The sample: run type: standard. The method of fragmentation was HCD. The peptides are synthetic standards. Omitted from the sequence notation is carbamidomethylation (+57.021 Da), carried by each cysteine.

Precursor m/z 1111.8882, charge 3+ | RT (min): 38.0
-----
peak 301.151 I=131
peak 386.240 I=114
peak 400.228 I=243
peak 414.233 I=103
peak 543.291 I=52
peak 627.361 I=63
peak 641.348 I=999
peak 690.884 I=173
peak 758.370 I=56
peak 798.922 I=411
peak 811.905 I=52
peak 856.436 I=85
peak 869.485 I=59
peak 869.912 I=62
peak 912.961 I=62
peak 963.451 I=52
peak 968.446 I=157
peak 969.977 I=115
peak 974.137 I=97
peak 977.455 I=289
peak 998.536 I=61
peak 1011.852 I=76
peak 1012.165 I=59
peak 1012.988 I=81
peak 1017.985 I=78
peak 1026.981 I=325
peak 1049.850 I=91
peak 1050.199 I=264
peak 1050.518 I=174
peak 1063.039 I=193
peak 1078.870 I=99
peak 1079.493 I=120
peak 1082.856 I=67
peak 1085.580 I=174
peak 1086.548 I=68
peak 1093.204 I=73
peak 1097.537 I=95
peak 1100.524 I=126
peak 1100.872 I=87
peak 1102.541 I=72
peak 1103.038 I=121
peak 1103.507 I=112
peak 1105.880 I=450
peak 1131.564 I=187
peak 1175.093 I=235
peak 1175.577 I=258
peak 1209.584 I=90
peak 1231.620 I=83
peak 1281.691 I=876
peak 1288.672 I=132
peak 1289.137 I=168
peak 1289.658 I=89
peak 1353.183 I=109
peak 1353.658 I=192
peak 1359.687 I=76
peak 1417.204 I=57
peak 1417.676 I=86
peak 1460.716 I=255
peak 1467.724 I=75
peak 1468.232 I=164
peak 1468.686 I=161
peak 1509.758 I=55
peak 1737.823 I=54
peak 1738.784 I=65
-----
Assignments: b3 (301.151), a4 (386.240), y4 (400.228), b4 (414.233), y10++ (543.291), y6 (627.361), y12++ (641.348), y13++ (690.884), b7 (758.370), y15++ (798.922), b14++ (811.905), y16++ (856.436), y8 (869.485), y17++ (912.961), b17-H2O++ (968.446), b17++ (977.455), y9 (998.536), b18-H2O++ (1017.985), b18++ (1026.981), y28+++ (1049.850), y19++ (1063.039), y29+++ (1078.870), y10 (1085.580), prec-H2O+++ (1105.880), y20++ (1131.564), y21++ (1175.093), b11 (1209.584), y22++ (1231.620), y12 (1281.691), y23++ (1288.672), y24++ (1353.183), y25++ (1417.204), y26++ (1460.716), b26++ (1467.724), b26++ isotope (1468.232), b15 (1737.823)
Peptide candidates:
- VSNISQENLSHWNLDSEVPVSENKNLPAGR - 99%
Monoisotopic mass: 3332.6385 Da; Mass error: +1.3 ppm; Bond coverage: 21 of 29; Precursor neutral mass: 3332.643 Da